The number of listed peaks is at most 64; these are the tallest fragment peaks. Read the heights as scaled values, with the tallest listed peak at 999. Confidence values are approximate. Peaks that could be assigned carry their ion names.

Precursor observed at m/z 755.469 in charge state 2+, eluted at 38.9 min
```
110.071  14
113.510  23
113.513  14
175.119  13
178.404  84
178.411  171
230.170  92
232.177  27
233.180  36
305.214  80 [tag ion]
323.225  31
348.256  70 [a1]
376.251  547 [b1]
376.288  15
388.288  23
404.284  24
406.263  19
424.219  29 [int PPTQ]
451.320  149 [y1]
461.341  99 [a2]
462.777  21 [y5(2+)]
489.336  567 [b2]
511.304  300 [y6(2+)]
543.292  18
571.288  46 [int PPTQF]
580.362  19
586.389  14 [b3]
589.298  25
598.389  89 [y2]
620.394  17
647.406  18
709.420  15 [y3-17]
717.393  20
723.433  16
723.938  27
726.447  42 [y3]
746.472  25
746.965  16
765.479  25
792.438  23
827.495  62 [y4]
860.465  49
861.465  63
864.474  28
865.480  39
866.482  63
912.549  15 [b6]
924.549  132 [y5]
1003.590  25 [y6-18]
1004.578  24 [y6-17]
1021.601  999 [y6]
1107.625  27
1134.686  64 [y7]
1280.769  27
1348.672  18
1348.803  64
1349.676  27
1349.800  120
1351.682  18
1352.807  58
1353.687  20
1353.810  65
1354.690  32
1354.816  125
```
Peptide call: [+304.2071]-AIPPTQFK[+304.2071]
Probability: 0.99
Not ruled out: none close
Molecular formula: C59[13C]14H118N12[15N]4O17; Monoisotopic mass: 1508.9212 Da; Matched intensity: 67%; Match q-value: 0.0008; Taxon: Homo sapiens

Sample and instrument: The material is from Homo sapiens. Recorded for this sample: strain: HCT116; material: cell lysate; extract: soluble fraction after 48-58 °C heat gradient; multiplexed treatments: water control, O-acetyl-ADP-ribose, ADP-ribose, nicotinamide, NAD, AMP (1 mM each). Proteolysis: trypsin. Mass spectrometer Orbitrap Fusion Lumos, fragmentation HCD.